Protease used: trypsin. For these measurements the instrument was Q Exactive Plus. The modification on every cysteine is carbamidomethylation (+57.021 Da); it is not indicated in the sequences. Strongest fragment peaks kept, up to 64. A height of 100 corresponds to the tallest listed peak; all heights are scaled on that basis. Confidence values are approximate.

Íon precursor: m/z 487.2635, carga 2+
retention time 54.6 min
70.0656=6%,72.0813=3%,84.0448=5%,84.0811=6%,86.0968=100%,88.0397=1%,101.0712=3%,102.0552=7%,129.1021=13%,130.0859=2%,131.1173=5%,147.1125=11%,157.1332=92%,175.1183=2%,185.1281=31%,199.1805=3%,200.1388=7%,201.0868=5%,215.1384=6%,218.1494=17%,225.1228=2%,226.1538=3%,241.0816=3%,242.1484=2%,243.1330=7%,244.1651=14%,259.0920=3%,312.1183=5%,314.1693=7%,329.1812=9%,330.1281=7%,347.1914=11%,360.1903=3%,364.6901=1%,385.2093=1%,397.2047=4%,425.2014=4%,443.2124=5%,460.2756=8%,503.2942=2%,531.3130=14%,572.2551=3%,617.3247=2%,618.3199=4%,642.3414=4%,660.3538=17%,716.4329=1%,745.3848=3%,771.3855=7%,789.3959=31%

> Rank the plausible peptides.
ALEEALEAK [very strong]

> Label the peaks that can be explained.
147.11 = y1; 218.15 = y2; 347.19 = y3; 460.28 = y4; 531.31 = y5; 660.35 = y6; 789.40 = y7; 185.13 = b2; 314.17 = b3; 443.21 = b4; 129.10 = y1-H2O; 130.09 = y1-NH3; 200.14 = y2-H2O; 329.18 = y3-H2O; 642.34 = y6-H2O; 771.39 = y7-H2O; 425.20 = b4-H2O; 157.13 = a2; 201.09 = int(EA); 215.14 = int(LE-CO); 225.12 = int(LE-H2O); 241.08 = int(EE-H2O); 243.13 = int(LE); 259.09 = int(EE); 312.12 = int(EEA-H2O); 330.13 = int(EEA); 385.21 = int(ALEA); 84.04 = imm. E-H2O; 84.08 = imm. K-NH3; 86.10 = imm. L/I; 102.06 = imm. E

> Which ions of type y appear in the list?
y1, y2, y3, y4, y5, y6 and y7.

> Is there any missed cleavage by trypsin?
Missed sites: 0.

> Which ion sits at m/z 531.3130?
It is y5 at m/z 531.3130: the last 5 residues (ALEAK), charge 1+.